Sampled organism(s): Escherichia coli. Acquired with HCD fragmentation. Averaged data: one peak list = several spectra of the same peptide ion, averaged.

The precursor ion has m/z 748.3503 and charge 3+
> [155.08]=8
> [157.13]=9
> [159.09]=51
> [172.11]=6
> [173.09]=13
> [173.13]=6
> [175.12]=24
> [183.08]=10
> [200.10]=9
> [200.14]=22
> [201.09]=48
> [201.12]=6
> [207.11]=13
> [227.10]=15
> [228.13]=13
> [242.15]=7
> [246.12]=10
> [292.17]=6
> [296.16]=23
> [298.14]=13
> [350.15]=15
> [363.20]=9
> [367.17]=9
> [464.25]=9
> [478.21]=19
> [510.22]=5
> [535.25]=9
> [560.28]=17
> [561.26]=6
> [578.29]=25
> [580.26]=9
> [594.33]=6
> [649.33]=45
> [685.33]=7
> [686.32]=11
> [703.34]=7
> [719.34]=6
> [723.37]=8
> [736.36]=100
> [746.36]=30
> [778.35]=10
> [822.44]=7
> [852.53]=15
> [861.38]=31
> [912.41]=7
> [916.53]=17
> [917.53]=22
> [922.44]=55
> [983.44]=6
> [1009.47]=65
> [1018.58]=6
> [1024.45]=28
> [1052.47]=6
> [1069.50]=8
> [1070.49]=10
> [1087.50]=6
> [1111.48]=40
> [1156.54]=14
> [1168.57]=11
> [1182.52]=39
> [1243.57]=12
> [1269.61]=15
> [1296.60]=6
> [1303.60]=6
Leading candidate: QAYKPDPEASFSWSANTSTR (confidence 0.99)
PTMs: none
Theoretical neutral mass: 2242.0291 Da
Cleavages seen: 12 of 19
From protein: Uncharacterized protein YjbD (yjbD, P32685)
Organism: Escherichia coli
Residues the ladder does not order: Q1-A2, Y3-D6, P7-A9, S18-T19
Matched peaks:
immonium W	159.09
a2	172.11
internal EA-28	173.09
y1	175.12
b2-17	183.08
b2	200.10
internal EA	201.09
internal PE	227.10
internal YK	292.17
internal PEA	298.14
y3	363.20
y4	464.25
internal PDPEA	510.22
b10-18^2	535.25
y5-18	560.28
y5-17	561.26
y5	578.29
y6	649.33
b6-18	685.33
b6-17	686.32
b6	703.34
y7-17	719.34
y7	736.36
b8-17	912.41
y8	922.44
b9-17	983.44
y9	1009.47
b10-18	1069.50
b10-17	1070.49
b10	1087.50
y10	1156.54
y11	1243.57
y12-18	1296.60
b12-18	1303.60